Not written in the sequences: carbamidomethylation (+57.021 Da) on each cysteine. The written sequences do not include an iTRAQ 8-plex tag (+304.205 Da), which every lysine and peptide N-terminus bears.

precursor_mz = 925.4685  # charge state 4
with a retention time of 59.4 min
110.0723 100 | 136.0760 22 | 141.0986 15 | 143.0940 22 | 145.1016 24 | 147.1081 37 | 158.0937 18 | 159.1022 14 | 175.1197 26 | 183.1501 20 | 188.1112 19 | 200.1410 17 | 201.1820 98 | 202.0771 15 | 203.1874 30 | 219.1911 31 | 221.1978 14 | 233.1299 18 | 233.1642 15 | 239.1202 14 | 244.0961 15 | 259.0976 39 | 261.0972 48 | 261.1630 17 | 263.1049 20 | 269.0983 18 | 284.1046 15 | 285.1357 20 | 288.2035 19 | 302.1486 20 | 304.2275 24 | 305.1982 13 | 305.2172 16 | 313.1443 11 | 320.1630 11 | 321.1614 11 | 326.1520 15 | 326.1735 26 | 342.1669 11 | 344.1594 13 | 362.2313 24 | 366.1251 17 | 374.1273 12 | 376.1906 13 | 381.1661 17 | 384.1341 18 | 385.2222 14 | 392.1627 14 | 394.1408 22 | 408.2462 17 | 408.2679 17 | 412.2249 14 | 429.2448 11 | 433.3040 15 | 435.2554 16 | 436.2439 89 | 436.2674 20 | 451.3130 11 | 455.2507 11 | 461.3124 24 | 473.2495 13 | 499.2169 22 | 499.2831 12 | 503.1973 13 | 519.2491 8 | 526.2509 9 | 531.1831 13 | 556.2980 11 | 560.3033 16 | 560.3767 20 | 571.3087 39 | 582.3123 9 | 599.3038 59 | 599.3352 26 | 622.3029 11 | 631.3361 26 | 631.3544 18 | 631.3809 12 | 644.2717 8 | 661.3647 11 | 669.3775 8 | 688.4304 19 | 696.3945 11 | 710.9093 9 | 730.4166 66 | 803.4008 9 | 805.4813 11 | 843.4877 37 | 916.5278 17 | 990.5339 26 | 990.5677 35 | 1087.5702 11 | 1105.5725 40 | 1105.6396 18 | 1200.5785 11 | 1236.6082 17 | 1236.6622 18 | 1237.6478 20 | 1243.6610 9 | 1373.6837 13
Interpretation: MYPIDFEKDDDSNFHMDFIVAASNLR
Posterior probability: 90%
Mass error: +12.0 ppm
Order taken from the database: M1-E7, K8-F14, M16-D17, F18-I19, A21-N24
Assigned peaks: 110.07 (Imm-H) | 136.08 (Imm-Y) | 158.09 (y1-NH3) | 175.12 (y1) | 288.20 (y2) | 385.22 (y3-NH3) | 631.35 (y6) | 730.42 (y7) | 990.57 (y9) | 1087.57 (y10-H2O) | 1200.58 (b7) | 1236.66 (y11) | 1373.68 (y12)

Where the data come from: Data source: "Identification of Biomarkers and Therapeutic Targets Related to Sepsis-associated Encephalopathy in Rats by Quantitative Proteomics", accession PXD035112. In terms of species, the sample is from Rattus norvegicus. Protease used: trypsin. Instrument: TripleTOF 5600.